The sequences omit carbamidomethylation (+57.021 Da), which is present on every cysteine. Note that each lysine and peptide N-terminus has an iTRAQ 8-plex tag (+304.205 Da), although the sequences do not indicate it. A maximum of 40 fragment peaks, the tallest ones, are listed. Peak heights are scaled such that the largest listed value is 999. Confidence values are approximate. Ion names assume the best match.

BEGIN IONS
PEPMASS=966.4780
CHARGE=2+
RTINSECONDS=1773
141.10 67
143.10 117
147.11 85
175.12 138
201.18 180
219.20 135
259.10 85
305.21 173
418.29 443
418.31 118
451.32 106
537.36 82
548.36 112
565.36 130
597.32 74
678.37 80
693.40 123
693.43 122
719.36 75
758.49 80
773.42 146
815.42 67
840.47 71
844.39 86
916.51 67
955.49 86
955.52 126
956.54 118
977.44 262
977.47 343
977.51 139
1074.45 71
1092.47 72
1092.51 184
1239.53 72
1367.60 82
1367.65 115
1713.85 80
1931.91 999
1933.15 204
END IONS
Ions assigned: y1 +R at 175.12, y6 at 719.36, y9 +GSN at 977.47, y10 +N[Deamidated] at 1092.51, y12 +QF at 1367.60, b1 +I at 418.29, b2 +F at 565.36, b3 +Q at 693.43, b5 +FN[Deamidated] at 955.52, y7-H2O at 815.42, a2 at 537.36, int GSN at 259.10
Proposed sequence: IFQFN[Deamidated]GSNSSIQER
Confidence in the match: near certain, 99%
PTMs: deamidation on N5 | Formula: C77[13C]7H130N23[15N]O28 | Calculated monoisotopic mass: 1930.9692 Da | Mass error: -14.3 ppm | Matched intensity: 32% | Backbone bonds with an ion: 7 of 13 | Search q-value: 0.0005 | Order not shown by the fragments: G6-N8, S9-E13

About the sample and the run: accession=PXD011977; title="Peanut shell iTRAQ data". Sampled organism(s): Arachis hypogaea. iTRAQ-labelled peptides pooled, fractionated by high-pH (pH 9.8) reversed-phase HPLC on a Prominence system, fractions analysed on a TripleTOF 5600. Experimental condition: run type: fraction series; material: shell; extract: high-pH reversed-phase peptide fraction; itraq channels: mixed treatment conditions. The digest was prepared with trypsin. The data come from TripleTOF 5600.